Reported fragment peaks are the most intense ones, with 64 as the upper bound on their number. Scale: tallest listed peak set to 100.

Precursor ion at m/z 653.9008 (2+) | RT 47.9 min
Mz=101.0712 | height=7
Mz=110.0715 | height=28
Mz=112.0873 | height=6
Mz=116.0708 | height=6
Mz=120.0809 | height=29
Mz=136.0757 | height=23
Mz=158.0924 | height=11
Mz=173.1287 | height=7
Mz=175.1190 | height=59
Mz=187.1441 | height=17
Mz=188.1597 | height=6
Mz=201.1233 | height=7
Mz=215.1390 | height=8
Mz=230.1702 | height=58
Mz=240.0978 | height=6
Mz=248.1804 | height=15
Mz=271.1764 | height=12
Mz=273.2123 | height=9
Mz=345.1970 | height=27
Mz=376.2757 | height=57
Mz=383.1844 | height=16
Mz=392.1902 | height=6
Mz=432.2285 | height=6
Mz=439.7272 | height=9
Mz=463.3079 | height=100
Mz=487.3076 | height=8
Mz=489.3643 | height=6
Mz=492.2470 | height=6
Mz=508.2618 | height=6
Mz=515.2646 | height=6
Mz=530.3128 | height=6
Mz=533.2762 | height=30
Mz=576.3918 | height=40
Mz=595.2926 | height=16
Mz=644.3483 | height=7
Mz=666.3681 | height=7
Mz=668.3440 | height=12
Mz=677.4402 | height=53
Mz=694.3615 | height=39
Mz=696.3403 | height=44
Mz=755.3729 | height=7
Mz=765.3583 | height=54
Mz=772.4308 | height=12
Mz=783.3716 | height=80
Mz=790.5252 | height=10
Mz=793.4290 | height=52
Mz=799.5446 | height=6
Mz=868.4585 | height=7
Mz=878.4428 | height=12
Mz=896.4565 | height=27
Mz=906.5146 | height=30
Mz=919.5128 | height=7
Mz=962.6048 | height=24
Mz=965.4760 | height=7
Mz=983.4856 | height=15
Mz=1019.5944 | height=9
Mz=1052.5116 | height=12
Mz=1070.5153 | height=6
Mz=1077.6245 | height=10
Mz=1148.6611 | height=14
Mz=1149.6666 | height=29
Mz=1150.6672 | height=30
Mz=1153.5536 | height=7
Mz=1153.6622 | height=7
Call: [TMT6plex]-DYSVVLLLR
Reliability: 99%
Modifications: a TMT 6/10/11-plex tag on the N-terminus; Chemical formula: C58[13C]4H104N13[15N]O16; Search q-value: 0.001; Protein match: Albumin (ALB, P02768); Residues: 364-372; Species: Homo sapiens; Measured neutral mass: 1305.787 Da; Specificity: one end was not made by the enzyme; Residues the ladder does not order: none
Fragment ions: 175.1190 y1+ | 230.1702 whole tag | 793.4290 b5+ | 694.3615 b4+ | 906.5146 b6+ | 345.1970 b1+ | 962.6048 y8+ | 136.0757 imm(Y) | 595.2926 b3+ | 271.1764 y2-NH3+ | 158.0924 y1-NH3+ | 1019.5944 b7+ | 666.3681 a4+ | 799.5446 y7+ | 112.0873 imm(R-NH3) | 508.2618 b2+

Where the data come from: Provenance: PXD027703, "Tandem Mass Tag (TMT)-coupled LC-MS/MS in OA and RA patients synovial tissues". Sample from Homo sapiens. The proteins underwent trypsin digestion. Fragmentation was carried out by HCD, with Q Exactive as the instrument.